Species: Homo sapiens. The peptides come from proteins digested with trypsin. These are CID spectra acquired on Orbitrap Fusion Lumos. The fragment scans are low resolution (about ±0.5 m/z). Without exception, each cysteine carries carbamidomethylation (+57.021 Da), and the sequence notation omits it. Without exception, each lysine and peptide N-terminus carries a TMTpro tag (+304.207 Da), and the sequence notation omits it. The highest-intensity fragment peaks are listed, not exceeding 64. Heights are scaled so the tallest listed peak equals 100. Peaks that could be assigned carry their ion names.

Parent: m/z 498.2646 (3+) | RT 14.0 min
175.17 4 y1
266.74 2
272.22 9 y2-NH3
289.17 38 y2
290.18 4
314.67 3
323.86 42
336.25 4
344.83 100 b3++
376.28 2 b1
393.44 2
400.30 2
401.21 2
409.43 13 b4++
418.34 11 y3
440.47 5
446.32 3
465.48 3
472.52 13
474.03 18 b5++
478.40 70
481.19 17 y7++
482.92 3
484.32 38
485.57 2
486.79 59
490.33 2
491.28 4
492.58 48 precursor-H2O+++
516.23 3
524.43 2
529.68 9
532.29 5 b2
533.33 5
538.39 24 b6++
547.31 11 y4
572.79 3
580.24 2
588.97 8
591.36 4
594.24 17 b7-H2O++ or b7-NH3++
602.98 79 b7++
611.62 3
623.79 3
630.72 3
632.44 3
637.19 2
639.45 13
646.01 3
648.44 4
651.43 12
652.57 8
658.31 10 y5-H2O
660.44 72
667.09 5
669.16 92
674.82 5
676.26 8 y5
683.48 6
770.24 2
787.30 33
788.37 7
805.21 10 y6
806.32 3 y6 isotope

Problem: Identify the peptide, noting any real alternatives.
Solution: ARREEEENR (secure)